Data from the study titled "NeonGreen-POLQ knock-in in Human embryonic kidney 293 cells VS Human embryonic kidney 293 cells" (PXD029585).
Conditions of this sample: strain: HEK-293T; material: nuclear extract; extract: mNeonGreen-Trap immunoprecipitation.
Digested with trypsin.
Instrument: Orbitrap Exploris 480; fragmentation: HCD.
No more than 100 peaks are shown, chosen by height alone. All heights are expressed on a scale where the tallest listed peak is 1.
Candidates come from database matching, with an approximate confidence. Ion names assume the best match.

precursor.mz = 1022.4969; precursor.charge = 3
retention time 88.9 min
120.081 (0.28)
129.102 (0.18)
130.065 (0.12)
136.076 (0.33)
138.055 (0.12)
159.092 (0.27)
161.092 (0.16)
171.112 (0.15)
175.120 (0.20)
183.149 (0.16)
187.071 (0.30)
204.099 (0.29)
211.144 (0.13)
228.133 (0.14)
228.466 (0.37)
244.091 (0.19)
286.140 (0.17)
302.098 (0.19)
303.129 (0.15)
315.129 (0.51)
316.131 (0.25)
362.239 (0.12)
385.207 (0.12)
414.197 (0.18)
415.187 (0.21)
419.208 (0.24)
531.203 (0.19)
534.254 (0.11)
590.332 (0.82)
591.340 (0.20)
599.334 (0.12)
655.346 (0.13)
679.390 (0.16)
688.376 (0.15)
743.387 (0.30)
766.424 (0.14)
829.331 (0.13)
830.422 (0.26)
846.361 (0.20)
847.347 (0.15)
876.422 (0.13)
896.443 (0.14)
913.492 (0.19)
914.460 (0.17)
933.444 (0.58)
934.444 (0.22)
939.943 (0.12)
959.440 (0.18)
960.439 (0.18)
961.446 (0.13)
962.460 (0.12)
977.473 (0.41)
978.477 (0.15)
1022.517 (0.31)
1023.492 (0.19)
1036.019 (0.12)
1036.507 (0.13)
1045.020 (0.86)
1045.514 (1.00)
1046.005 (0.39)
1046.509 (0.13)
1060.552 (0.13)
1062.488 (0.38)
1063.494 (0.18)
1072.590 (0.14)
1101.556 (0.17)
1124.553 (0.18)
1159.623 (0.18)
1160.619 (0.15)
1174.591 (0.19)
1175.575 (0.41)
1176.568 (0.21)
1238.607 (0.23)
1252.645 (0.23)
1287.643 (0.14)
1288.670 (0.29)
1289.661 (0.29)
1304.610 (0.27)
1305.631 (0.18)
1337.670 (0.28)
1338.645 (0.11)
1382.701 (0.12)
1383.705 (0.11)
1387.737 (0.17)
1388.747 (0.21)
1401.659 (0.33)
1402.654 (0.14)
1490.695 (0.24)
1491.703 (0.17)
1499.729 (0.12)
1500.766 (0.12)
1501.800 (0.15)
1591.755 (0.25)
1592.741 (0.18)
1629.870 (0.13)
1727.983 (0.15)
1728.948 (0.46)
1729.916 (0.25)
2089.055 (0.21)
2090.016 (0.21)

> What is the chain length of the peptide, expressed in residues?
It has 28 residues.

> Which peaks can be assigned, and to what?
- y3, 362.239
- y5, 590.332
- y8, 876.422
- y9, 933.444
- y10, 1062.488
- y11, 1175.575
- y12, 1304.610
- y13, 1490.695
- y14, 1591.755
- y16(2+), 896.443
- y17(2+), 939.943
- y19, 2089.055
- y19(2+), 1045.020
- y20(2+), 1101.556
- b2, 171.112
- b4, 415.187
- b9, 977.473
- y1-H2O, 129.102
- y19-H2O(2+), 1036.019
- y19-NH3(2+), 1036.507
- b8-H2O, 846.361
- b8-NH3, 847.347
- b9-H2O, 959.440
- b9-NH3, 960.439
- EGG internal, 244.091
- GED internal, 302.098
- SNT internal, 303.129
- PMS internal, 316.131
- PISS internal, 385.207
- F immonium, 120.081
- W immonium, 159.092
- y5+i, 591.340
- y9+i, 934.444
- b9-NH3+i, 961.446
- b9+i, 978.477
- y19(2+)+i, 1045.514
- y10+i, 1063.494
- y11+i, 1176.568
- y13+i, 1491.703

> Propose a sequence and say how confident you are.
* IGEDFSNTIPISSLTWELEGGNDPMSKK (prob. 0.99)
Probably co-isolated: ATENDIYNFFSPLNPM(ox)R (2+), giving y1 175.120, y3 419.208, b5 531.203, y6 743.387, y7 830.422, y9 1124.553, y10 1238.607, y11 1401.659